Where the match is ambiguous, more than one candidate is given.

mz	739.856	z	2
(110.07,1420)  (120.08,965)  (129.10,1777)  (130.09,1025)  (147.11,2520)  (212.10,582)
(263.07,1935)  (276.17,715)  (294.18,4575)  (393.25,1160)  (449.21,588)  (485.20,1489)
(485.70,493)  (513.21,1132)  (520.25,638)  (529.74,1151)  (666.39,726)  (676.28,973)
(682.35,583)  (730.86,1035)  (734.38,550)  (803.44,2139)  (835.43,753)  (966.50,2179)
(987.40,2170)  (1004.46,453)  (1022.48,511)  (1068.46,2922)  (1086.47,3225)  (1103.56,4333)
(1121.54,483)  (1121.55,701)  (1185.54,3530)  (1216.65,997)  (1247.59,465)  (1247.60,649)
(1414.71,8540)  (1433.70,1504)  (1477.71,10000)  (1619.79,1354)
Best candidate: DM(+15.99)IHYHSSVVFK (high)
Modifications: oxidation on M2; Formula: C67H99N17O19S; Bond coverage: 10 of 11; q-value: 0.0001; Observed mass: 1477.697 Da
Peak annotations:
- Imm-H, 110.07
- Imm-F, 120.08
- y1-H2O, 129.10
- y1-NH3, 130.09
- y1, 147.11
- b2, 263.07
- y2-H2O, 276.17
- y2, 294.18
- y3, 393.25
- b4-CH4SO, 449.21
- b8-H2O²⁺, 485.20
- b4, 513.21
- y6, 666.39
- b5, 676.28
- y11²⁺, 682.35
- prec-H2O²⁺, 730.86
- y7, 803.44
- y8, 966.50
- b8, 987.40
- b9-H2O, 1068.46
- b9, 1086.47
- y9, 1103.56
- b10-CH4SO, 1121.54
- b10, 1185.54
- y10, 1216.65

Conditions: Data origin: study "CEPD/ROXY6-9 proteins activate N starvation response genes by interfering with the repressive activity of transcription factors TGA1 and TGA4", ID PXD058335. Sample from Arabidopsis thaliana. Sample conditions: strain: Col-0; material: root; treatment: biotin 150 µM, 1 h; extract: streptavidin pull-down of biotinylated proteins. The protease used was trypsin. For these measurements the instrument was Q Exactive HF. Charge deconvolution was applied to those fragments whose charge was readable.